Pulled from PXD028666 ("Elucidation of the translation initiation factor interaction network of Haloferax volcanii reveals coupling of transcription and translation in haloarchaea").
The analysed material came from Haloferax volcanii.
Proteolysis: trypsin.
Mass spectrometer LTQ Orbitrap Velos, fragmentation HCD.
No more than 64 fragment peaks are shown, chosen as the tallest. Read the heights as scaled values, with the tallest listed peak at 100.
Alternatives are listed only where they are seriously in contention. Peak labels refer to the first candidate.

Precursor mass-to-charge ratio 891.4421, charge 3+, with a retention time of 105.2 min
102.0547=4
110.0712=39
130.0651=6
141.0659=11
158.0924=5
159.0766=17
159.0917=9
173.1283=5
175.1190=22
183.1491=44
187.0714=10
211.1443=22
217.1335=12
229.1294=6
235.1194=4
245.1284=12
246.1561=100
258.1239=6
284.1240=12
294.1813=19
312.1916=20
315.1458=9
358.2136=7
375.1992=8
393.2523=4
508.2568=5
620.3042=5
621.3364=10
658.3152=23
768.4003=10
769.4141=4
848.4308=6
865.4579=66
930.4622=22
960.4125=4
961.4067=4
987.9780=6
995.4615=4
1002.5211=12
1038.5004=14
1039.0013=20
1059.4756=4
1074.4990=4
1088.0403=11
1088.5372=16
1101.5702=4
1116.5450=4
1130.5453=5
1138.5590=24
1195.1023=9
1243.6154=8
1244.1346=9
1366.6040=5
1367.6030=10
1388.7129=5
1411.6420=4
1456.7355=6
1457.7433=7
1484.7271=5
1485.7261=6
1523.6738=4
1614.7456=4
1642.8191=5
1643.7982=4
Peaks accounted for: 102.0547: E immonium | 110.0712: H immonium | 158.0924: y1-NH3 | 159.0766: a2 | 159.0917: W immonium | 175.1190: y1 | 183.1491: int PL-CO | 187.0714: b2 | 211.1443: int PL | 217.1335: int PF-CO | 229.1294: y2-NH3 | 235.1194: int HP | 245.1284: int PF | 246.1561: y2 | 284.1240: b3 | 294.1813: int PLT-H2O | 312.1916: int PLT | 358.2136: int PFL | 508.2568: y4 | 620.3042: int PFLFD | 621.3364: y5 | 768.4003: y6 | 848.4308: y7-NH3 | 865.4579: y7 | 930.4622: y15²⁺ | 987.9780: y16²⁺ | 1002.5211: y8 | 1038.5004: y17²⁺ | 1039.0013: y17²⁺ 13C | 1088.0403: y18²⁺ | 1088.5372: y18²⁺ 13C | 1138.5590: y19²⁺ | 1195.1023: y20²⁺ | 1388.7129: y11
Likeliest peptide: GEPLTVTDEGREWTVHPFLFDAR 0.99
Mods: none
Error: +0.5 ppm
Bond coverage: 15 of 22
Protein's organism: Haloferax volcanii
Precursor neutral mass: 2671.304 Da
Specificity: one end was not made by the enzyme
Residues the ladder does not order: G1-E2, E9-E12, W13-V15, F20-D21